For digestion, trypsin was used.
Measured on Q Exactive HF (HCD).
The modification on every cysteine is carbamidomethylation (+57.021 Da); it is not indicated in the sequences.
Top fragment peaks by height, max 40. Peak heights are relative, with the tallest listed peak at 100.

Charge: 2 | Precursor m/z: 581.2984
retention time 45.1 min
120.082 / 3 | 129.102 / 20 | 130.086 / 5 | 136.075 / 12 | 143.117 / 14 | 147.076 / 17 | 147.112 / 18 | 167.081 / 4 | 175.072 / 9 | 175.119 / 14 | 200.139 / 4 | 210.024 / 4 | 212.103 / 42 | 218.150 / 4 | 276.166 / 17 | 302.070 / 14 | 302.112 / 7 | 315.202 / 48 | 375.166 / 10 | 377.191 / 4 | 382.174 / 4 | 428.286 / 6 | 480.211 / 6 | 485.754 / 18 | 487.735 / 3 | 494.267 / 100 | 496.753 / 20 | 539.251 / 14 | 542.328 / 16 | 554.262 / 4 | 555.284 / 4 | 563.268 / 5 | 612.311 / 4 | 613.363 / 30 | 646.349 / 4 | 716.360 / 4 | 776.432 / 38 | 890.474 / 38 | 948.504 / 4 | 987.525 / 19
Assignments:
  147.112 y1 +K
  218.150 y2 +A
  315.202 y3 +P
  428.286 y4 +L
  542.328 y5 +N
  613.363 y6 +A
  776.432 y7 +Y
  890.474 y8 +N
  987.525 y9 +P
  494.267 y9 2+
  175.072 b2 +SS
  129.102 y1-H2O
  130.086 y1-NH3
  200.139 y2-H2O
  485.754 y9-NH3 2+
  147.076 a2
  212.103 int(PN)
  375.166 int(PNY)
  136.075 imm. Y
Peptide call: SSPNYANLPAK
ID confidence: 99%
Runners-up: nothing close
Mods: none
Elemental formula: C51H80N14O17
Error: -0.3 ppm
Backbone bonds with an ion: 9 of 10
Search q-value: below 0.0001
Observed mass: 1160.582 Da
Order taken from the database: none